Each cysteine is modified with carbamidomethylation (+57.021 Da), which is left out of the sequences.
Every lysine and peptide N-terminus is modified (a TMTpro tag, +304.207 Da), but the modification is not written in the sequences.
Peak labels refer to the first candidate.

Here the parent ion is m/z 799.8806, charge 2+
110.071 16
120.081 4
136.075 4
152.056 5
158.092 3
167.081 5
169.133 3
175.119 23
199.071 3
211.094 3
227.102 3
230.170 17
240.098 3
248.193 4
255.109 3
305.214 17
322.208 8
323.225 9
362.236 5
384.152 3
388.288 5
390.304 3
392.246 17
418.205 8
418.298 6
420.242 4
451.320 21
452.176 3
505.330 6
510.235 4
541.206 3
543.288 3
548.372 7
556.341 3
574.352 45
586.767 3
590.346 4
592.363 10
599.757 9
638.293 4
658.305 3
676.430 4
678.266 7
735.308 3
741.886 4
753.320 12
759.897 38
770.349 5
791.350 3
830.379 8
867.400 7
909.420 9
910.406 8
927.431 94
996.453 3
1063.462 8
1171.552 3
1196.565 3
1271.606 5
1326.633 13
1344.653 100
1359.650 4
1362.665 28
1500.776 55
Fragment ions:
- 175.119: y(1) +R
- 418.205: y(3) +QD
- 830.379: y(6) +PWE
- 927.431: y(7) +P
- 392.246: b(1) +S
- 505.330: b(2) +L
- 158.092: y(1)-17
- 909.420: y(7)-18
- 910.406: y(7)-17
- 996.453: y(8)-98
- 574.352: b(3)-98
- 510.235: int. PPWE
- 638.293: int. PPWEQ
- 753.320: int. PPWEQD
- 305.214: tag ion
Best match: SLS(ph)PPWEQDR
Chance of being right: 99%
Elemental formula: C61[13C]7H105N16[15N]2O24P
Theoretical neutral mass: 1597.7462 Da
Error: +0.3 ppm
Share of listed intensity explained: 36%
Backbone bonds with an ion: 6 of 9
Protein match: Melanoma inhibitory activity protein 2 (Mia2, Q91ZV0)
Position in protein: 1188-1197
Species: Mus musculus
Precursor neutral mass: 1597.747 Da
Order not fixed by the main ion series: P5-E7, Q8-D9

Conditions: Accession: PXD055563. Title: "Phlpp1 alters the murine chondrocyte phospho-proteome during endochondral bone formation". Sample species: Mus musculus. The digestion used trypsin. Acquisition instrument: Orbitrap Fusion Lumos.